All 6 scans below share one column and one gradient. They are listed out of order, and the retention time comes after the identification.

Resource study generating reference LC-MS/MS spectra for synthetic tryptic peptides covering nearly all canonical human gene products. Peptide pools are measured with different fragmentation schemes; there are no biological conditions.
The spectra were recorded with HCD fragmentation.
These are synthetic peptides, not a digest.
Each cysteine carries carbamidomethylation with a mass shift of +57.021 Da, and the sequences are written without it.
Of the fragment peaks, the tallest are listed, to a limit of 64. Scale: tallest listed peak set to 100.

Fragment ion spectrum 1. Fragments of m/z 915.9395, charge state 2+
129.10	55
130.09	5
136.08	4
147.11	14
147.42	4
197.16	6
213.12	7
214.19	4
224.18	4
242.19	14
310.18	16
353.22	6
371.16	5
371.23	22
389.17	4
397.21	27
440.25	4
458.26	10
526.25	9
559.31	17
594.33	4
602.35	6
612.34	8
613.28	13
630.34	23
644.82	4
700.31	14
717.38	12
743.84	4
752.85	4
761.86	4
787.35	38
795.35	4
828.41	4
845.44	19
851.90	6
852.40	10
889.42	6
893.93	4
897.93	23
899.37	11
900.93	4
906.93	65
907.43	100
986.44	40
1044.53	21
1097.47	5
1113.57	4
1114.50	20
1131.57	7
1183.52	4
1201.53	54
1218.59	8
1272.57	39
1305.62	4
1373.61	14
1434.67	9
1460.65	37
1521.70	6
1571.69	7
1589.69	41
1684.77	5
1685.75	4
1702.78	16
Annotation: 147.11 y1 | 310.18 y2 | 397.21 y3 | 526.25 y4 | 613.28 y5 | 700.31 y6 | 787.35 y7 | 986.44 y9 | 1114.50 y10 | 1201.53 y11 | 1272.57 y12 | 1373.61 y13 | 1460.65 y14 | 1589.69 y15 | 795.35 y15++ | 1702.78 y16 | 851.90 y16++ | 242.19 b2 | 371.23 b3 | 458.26 b4 | 559.31 b5 | 630.34 b6 | 717.38 b7 | 845.44 b8 | 1044.53 b10 | 1131.57 b11 | 1218.59 b12 | 1305.62 b13 | 1434.67 b14 | 1521.70 b15 | 1684.77 b16 | 129.10 y1-H2O | 130.09 y1-NH3 | 1097.47 y10-NH3 | 1183.52 y11-H2O | 1571.69 y15-H2O | 1685.75 y16-NH3 | 224.18 b2-H2O | 353.22 b3-H2O | 440.25 b4-H2O | 612.34 b6-H2O | 828.41 b8-NH3 | 214.19 a2 | 602.35 a6 | 906.93 precursor-H2O++ | 907.43 precursor-NH3++ | 389.17 int. ESTA | 136.08 Imm-Y | 852.40 y16++ iso1
Top candidate: KIESTASQAQSSSESYK, 99%
Recorded at 16.3 min

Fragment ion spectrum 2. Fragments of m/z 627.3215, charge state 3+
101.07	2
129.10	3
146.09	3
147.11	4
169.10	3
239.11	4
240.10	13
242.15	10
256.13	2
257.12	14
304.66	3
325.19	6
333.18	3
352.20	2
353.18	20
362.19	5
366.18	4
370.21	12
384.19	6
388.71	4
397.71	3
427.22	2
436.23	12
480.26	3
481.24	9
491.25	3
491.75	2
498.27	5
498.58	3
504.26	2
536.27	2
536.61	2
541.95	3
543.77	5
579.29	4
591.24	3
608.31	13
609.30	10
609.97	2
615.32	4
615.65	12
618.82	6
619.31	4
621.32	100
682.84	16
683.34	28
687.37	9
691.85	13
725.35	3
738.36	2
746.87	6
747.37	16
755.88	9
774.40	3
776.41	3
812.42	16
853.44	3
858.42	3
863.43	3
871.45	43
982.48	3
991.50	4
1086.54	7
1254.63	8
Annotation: 147.11 y1 | 333.18 y3 | 687.37 y6 | 774.40 y7 | 871.45 y8 | 436.23 y8++ | 1086.54 y10 | 543.77 y10++ | 579.29 y11++ | 1254.63 y12 | 691.85 y13++ | 755.88 y14++ | 504.26 y14+++ | 812.42 y15++ | 541.95 y15+++ | 257.12 b2 | 370.21 b3 | 498.27 b4 | 129.10 y1-H2O | 853.44 y8-H2O | 427.22 y8-H2O++ | 982.48 y9-NH3 | 491.25 y9-H2O++ | 491.75 y9-NH3++ | 618.82 y12-H2O++ | 619.31 y12-NH3++ | 682.84 y13-H2O++ | 683.34 y13-NH3++ | 746.87 y14-H2O++ | 747.37 y14-NH3++ | 239.11 b2-H2O | 240.10 b2-NH3 | 352.20 b3-H2O | 353.18 b3-NH3 | 480.26 b4-H2O | 481.24 b4-NH3 | 608.31 b5-H2O | 609.30 b5-NH3 | 776.41 b7-H2O | 863.43 b8-H2O | 991.50 b9-H2O | 858.42 b16-H2O++ | 101.07 a1 | 621.32 precursor-H2O+++ | 169.10 int. PA | 242.15 int. QL | 256.13 int. PAS | 384.19 int. QPAS
Top candidate: QQLQQPASQPSPKEADK, 99%
Recorded at 16.1 min

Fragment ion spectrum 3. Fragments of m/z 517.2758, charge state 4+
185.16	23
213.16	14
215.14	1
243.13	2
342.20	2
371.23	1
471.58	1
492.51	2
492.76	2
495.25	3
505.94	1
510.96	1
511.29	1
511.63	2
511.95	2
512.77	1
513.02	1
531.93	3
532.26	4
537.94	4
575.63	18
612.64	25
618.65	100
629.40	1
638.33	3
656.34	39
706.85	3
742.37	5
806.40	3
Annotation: 215.14 y5+++ | 638.33 y10++ | 706.85 y11++ | 471.58 y11+++ | 742.37 y12++ | 495.25 y12+++ | 806.40 y13++ | 537.94 y13+++ | 575.63 y14+++ | 618.65 y15+++ | 656.34 y16+++ | 492.51 y16++++ | 213.16 b2 | 342.20 b3 | 185.16 a2 | 512.77 precursor-H2O++++ | 513.02 precursor-NH3++++ | 243.13 int. LE | 492.76 y16++++ iso1
Top candidate: VLELQAHCETLEAQLRR, 99%
Recorded at 34.1 min

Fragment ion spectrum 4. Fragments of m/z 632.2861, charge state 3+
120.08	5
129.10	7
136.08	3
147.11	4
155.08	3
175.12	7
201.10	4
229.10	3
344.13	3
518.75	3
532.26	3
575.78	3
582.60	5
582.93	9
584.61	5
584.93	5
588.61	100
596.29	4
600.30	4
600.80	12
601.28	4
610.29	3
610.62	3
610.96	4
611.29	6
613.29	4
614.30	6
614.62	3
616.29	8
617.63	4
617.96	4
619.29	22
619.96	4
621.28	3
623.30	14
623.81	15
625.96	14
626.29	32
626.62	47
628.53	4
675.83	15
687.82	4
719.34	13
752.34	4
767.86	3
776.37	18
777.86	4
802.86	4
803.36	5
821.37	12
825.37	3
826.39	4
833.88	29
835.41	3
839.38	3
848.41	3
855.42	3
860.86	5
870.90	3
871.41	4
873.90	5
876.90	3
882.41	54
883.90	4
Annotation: 175.12 y1 | 518.75 y9++ | 619.29 y11++ | 675.83 y12++ | 719.34 y13++ | 776.37 y14++ | 833.88 y15++ | 882.41 y16++ | 588.61 y16+++ | 229.10 b2 | 344.13 b3 | 803.36 b15++ | 860.86 b16++ | 767.86 y14-NH3++ | 825.37 y15-NH3++ | 873.90 y16-NH3++ | 201.10 a2 | 626.29 precursor-H2O+++ | 626.62 precursor-NH3+++ | 120.08 Imm-F
Top candidate: MPDNSISNTNRGNGFDR, 99%
Recorded at 22.6 min

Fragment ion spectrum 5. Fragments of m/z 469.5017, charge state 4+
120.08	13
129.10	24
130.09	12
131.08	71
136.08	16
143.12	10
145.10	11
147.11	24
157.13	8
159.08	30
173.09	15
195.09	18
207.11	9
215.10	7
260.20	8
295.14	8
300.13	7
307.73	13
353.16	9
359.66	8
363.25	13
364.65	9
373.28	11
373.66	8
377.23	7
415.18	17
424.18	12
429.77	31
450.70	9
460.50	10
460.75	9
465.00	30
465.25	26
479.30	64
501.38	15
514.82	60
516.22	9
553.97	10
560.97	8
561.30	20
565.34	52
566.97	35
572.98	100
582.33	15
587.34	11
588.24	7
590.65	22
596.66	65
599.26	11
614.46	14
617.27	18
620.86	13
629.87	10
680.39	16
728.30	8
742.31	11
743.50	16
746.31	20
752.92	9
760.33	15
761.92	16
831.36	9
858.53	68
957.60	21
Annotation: 147.11 y1 | 260.20 y2 | 373.28 y3 | 501.38 y4 | 614.46 y5 | 307.73 y5++ | 743.50 y6 | 858.53 y7 | 429.77 y7++ | 957.60 y8 | 479.30 y8++ | 514.82 y9++ | 565.34 y10++ | 377.23 y10+++ | 629.87 y11++ | 680.39 y12++ | 761.92 y13++ | 553.97 y14+++ | 572.98 y15+++ | 596.66 y16+++ | 159.08 b2 | 353.16 b4 | 516.22 b5 | 617.27 b6 | 746.31 b7 | 373.66 b7++ | 424.18 b8++ | 129.10 y1-H2O | 130.09 y1-NH3 | 363.25 y6-H2O++ | 620.86 y11-H2O++ | 752.92 y13-H2O++ | 599.26 b6-H2O | 300.13 b6-H2O++ | 728.30 b7-H2O | 364.65 b7-H2O++ | 415.18 b8-H2O++ | 450.70 b9-H2O++ | 131.08 a2 | 465.00 precursor-H2O++++ | 465.25 precursor-NH3++++ | 145.10 int. TA-CO | 173.09 int. TA | 195.09 int. GH | 215.10 int. VD | 136.08 Imm-Y
Top candidate: SAGHYTETAVDEIKLLK, 99%
Recorded at 36.7 min

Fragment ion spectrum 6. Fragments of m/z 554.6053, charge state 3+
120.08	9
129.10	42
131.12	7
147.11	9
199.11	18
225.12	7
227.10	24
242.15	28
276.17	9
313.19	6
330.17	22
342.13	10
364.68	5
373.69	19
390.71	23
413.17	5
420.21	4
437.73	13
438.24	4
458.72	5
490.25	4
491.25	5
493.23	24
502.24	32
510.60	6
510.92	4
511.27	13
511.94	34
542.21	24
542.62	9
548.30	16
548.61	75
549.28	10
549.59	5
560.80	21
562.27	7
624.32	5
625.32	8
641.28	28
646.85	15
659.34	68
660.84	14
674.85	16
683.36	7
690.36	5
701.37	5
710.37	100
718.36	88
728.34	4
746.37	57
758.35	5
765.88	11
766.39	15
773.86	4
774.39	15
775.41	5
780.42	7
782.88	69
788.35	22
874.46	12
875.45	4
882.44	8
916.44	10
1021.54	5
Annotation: 147.11 y1 | 420.21 y4 | 491.25 y5 | 659.34 y7 | 330.17 y7++ | 746.37 y8 | 373.69 y8++ | 874.46 y9 | 437.73 y9++ | 511.27 y10++ | 560.80 y11++ | 625.32 y12++ | 660.84 y13++ | 718.36 y14++ | 782.88 y15++ | 227.10 b2 | 342.13 b3 | 413.17 b4 | 542.21 b5 | 641.28 b6 | 788.35 b7 | 916.44 b8 | 458.72 b8++ | 502.24 b9++ | 758.35 b15++ | 129.10 y1-H2O | 364.68 y8-H2O++ | 493.23 b9-H2O++ | 199.11 a2 | 548.61 precursor-H2O+++ | 276.17 int. FK | 313.19 int. KSP | 120.08 Imm-F
Top candidate: PEDAEVFKSPAASGEK, 99%
Recorded at 24.4 min